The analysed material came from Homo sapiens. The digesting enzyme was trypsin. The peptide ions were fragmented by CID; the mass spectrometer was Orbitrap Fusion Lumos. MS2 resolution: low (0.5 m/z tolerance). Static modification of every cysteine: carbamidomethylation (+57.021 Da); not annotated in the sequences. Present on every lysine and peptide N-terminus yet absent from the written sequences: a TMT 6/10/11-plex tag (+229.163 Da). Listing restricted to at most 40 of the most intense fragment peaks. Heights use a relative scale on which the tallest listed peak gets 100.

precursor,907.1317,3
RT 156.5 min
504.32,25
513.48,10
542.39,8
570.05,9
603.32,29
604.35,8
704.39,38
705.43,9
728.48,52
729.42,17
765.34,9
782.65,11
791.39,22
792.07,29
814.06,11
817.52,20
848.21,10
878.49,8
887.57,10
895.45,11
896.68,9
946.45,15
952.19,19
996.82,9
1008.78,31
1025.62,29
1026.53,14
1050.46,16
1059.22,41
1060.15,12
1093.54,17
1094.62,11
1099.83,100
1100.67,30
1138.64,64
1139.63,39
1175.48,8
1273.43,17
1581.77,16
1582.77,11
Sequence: LQAWPAELPDEFFELTVDDVR [99%]
PTMs: only the fixed ones
Precursor mass error: -0.4 ppm
Protein's organism: Homo sapiens
Order taken from the database: L1-A3, P5-E7, P9-F12, D18-V20
Explained peaks:
y(4) 504.32
y(5) 603.32
y(6) 704.39
y(7) 817.52
y(8) 946.45
y(9) 1093.54
y(13) 1581.77
y(13) 2+ 791.39
y(14) 2+ 848.21
y(17) 2+ 996.82
b(3) 542.39
b(4) 728.48
b(7) 1025.62
b(7) 2+ 513.48
b(8) 1138.64
b(8) 2+ 570.05
b(12) 2+ 814.06
b(13) 2+ 887.57
b(14) 2+ 952.19
b(15) 2+ 1008.78
b(16) 2+ 1059.22
b(20) 2+ 1273.43
b(17)-H2O 2+ 1099.83
b(6)-H2O or b(13)-H2O 2+ 878.49
y(5) iso1 604.35
y(6) iso1 705.43
b(4) iso1 729.42
b(7) iso1 1026.53
y(9) iso1 1094.62
b(8) iso1 1139.63
y(13) iso1 1582.77